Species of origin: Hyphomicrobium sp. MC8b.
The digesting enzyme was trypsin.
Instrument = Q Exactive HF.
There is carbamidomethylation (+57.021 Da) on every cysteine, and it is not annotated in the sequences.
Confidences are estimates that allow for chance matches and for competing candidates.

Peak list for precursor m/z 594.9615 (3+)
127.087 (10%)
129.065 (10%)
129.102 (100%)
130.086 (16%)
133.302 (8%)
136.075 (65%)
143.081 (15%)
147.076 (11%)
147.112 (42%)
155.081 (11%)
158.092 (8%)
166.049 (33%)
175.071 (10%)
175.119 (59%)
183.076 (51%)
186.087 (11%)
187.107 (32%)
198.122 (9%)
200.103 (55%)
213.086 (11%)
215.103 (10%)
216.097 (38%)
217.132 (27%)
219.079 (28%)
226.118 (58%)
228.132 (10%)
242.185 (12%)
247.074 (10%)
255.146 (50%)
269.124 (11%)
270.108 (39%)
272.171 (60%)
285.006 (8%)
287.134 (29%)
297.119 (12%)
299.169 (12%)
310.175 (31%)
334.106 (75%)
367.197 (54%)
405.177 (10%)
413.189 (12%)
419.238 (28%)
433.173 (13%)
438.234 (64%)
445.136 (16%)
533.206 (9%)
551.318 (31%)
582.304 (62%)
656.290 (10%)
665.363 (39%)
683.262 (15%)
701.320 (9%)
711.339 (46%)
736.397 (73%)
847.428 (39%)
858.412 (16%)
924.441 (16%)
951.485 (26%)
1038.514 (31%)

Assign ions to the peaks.
- 129.07: AG internal
- 129.10: y1-H2O
- 130.09: y1-NH3
- 136.08: imm Y
- 147.08: y2-NH3^2
- 147.11: y1
- 158.09: AN-CO internal
- 175.07: SS internal
- 183.08: b2-NH3
- 186.09: AN internal
- 187.11: DV-CO internal
- 200.10: b2
- 215.10: DV internal
- 216.10: QS internal
- 219.08: SM internal
- 228.13: NL internal
- 247.07: MD internal
- 269.12: b3-H2O
- 270.11: b3-NH3
- 287.13: b3
- 299.17: ANL internal
- 310.18: y2
- 334.11: SMD internal
- 367.20: y3
- 433.17: SMDV internal
- 438.23: y4
- 533.21: b5
- 551.32: y5
- 665.36: y6
- 736.40: y7
- 847.43: y8-NH3
- 951.49: y9
- 1038.51: y10

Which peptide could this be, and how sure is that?
AQSMDVLSSQANLAGYK
Confidence in the match: 0.99

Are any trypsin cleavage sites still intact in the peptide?
None.

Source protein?
NAD(P) transhydrogenase subunit alpha part 1 (SAMN04488557_0613, A0A1I7MWR2, Hyphomicrobium facile), residues 125 to 141; number of other genes with the same peptide: 2.

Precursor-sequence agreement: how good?
The theoretical value, m/z 594.9612, yields a relative error of +0.5 ppm.